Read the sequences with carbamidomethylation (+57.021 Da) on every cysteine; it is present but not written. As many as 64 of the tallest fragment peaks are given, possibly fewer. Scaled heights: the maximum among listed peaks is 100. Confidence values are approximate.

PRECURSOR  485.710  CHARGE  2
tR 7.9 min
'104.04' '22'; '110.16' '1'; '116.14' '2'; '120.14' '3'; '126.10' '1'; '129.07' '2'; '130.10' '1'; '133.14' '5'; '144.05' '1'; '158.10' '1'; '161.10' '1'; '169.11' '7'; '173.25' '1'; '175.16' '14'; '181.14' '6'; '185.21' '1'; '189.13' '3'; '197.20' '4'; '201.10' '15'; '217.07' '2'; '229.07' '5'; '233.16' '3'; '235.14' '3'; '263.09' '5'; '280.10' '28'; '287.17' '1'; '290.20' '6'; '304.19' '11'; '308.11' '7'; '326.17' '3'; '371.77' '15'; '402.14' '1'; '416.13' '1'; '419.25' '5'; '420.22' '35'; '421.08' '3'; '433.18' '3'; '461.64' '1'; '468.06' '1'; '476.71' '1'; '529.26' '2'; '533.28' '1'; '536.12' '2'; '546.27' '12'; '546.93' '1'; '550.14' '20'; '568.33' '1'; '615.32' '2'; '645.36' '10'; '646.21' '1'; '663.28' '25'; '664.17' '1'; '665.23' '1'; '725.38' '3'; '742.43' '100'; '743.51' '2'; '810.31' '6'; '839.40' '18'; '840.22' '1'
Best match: CFIMEDR
Conf.: firm
Modifications: only the fixed ones | Chemical formula: C40H63N11O13S2 | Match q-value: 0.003 | Observed mass: 969.405 Da
Matched peaks: 175.16 y1 | 419.25 y3 | 550.14 y4 | 663.28 y5 | 810.31 y6 | 308.11 b2 | 645.36 y5-H2O | 133.14 a1 | 280.10 a2 | 104.04 imm(M) | 120.14 imm(F) | 646.21 y5-H2O 13C | 664.17 y5 13C

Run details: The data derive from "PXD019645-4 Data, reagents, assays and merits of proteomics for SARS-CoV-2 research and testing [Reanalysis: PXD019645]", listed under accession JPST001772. The peptides result from digestion with trypsin. The spectra were recorded on Orbitrap Fusion Lumos. Fragment tolerance: 0.5 m/z.